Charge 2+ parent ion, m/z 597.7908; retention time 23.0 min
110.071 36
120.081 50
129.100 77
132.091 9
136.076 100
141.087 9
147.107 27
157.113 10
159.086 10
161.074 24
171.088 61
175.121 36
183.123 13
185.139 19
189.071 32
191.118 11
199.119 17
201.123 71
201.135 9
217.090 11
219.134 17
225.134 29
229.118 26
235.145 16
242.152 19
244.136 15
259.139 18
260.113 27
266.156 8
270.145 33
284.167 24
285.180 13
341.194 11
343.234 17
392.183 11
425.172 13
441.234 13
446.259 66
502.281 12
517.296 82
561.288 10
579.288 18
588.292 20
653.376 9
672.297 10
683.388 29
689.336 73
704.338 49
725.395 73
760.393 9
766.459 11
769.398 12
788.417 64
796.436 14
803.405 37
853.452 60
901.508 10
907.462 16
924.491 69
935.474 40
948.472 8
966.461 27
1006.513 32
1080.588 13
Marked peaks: {"y1 +R": 175.12, "y4 +FHE": 588.29, "y5 +T": 689.34, "y6 +V": 788.42, "y7 +F": 935.47, "y8 +A": 1006.51, "b2 +GM": 189.07, "a2": 161.07, "imm H": 110.07, "imm F": 120.08}
Proposed sequence: GMAFVTFHER - 99%
Modified residues: none; Chemical formula: C54H79N15O14S; Calculated mass: 1193.5652 Da; Explained intensity: 22%; Cleavages seen: 6 of 9; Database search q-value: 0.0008; Measured neutral mass: 1193.567 Da

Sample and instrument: The enzyme used for digestion was trypsin.